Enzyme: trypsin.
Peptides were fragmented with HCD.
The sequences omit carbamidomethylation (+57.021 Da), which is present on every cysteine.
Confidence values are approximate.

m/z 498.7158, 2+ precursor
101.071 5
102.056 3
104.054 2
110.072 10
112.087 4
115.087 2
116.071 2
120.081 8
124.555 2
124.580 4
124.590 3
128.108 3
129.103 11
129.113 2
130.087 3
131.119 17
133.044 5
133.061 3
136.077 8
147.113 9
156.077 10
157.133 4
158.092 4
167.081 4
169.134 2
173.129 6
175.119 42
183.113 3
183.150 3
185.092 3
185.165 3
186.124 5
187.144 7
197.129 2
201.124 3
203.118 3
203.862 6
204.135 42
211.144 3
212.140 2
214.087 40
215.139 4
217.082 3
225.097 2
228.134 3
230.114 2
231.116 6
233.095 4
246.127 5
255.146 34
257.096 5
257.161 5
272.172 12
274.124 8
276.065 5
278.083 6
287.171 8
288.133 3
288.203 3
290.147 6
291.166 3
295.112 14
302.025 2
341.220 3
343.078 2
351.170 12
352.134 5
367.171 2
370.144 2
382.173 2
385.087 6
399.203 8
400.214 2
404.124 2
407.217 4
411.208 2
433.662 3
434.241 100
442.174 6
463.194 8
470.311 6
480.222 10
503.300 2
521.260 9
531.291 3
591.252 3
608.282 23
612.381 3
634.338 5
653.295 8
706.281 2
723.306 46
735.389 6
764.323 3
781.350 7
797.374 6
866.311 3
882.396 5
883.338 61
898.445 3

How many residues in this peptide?
7 residues in total.

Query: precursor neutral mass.
995.417 Da; that is (m/z − 1.00728) times 2.

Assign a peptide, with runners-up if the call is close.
{"ICDQW(+3.99)DR": "90%"}

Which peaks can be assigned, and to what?
101.071	imm. Q
112.087	imm. R-NH3
129.113	imm. R
133.044	imm. C(cam)
158.092	y1-NH3
175.119	y1
246.127	a2
274.124	b2
290.147	y2
404.124	int(CDQ)
433.662	y6-NH3^2+
442.174	y6^2+
463.194	y3-NH3
480.222	y3
591.252	y4-NH3
608.282	y4
706.281	y5-NH3
723.306	y5
866.311	y6-NH3
883.338	y6

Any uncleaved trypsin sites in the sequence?
No missed cleavages.